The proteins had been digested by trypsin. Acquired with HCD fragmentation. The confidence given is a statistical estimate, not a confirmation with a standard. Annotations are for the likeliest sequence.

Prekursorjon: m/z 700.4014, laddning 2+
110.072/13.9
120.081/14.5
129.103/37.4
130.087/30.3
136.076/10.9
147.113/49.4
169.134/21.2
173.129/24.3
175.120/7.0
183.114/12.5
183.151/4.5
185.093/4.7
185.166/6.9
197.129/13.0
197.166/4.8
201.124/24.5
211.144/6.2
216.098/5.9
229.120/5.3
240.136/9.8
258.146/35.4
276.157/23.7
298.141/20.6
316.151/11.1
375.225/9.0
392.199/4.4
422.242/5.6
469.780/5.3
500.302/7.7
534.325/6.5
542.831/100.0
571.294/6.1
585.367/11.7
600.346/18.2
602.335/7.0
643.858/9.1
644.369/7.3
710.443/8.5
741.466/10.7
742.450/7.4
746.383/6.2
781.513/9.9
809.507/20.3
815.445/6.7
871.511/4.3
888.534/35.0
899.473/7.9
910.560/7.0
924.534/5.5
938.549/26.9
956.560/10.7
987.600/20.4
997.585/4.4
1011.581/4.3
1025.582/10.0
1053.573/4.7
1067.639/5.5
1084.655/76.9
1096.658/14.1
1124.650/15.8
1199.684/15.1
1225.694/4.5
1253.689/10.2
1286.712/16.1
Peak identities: y1 +K (147.11), y2 +E (276.16), y3 +V (375.23), y5 +PL (585.37), y6 +R (741.47), y7 +F (888.53), y8 +V (987.60), y9 +P (1084.66), y9^2+ (542.83), y10 +D (1199.68), y10^2+ (600.35), y11 +S (1286.71), y11^2+ (643.86), b2 +LS (201.12), b3 +D (316.15), b7 (815.45), b9 +PL (1025.58), b10 +V (1124.65), b11 +E (1253.69), y1-18 (129.10), y1-17 (130.09), y2-18 (258.15), y7-17 (871.51), b2-18 (183.11), b3-18 (298.14), a2 (173.13), a9 (997.59), a10 (1096.66), a11 (1225.69), internal-PV-28 (169.13), internal-PL-28 (183.15), internal-PV (197.13), internal-PL (211.14), internal-VE (229.12), internal-PVFR (500.30), internal-PVFRPL (710.44), Imm-F (120.08)
Candidates:
* LSDPVFRPLVEK | 99%
Elemental formula: C65H106N16O18; Theoretical neutral mass: 1398.7871 Da; Error: +0.8 ppm; Intensity explained: 77%; Backbone bonds with an ion: 10 of 11; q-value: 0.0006; Cleavage: one end was not made by the enzyme